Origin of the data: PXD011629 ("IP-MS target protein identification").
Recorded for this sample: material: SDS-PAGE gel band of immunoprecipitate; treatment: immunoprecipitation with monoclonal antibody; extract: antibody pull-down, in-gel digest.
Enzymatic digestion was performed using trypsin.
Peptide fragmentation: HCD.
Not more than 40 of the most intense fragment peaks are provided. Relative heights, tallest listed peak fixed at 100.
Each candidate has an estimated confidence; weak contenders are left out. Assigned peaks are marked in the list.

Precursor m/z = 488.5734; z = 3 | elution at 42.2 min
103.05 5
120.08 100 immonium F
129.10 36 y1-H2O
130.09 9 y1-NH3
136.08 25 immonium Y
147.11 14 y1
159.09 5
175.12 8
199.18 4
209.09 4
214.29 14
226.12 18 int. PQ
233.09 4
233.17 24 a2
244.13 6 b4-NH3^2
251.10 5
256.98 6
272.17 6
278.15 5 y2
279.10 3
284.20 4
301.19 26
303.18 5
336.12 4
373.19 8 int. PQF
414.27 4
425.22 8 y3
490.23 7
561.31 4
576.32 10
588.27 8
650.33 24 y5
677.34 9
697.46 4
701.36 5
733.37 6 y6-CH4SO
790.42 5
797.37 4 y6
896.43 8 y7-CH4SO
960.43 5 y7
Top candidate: FLDKYM(ox)PQFMK - 99%
Modifications: oxidation on M6; Chemical formula: C69H102N14O17S2; Bond coverage: 6 of 10; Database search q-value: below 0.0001; Source protein: Oligoribonuclease, mitochondrial (REXO2, Q9Y3B8); Position in protein: 150-160; Protein's organism: Homo sapiens; Residues whose order the peaks leave open: F1-K4, P7-Q8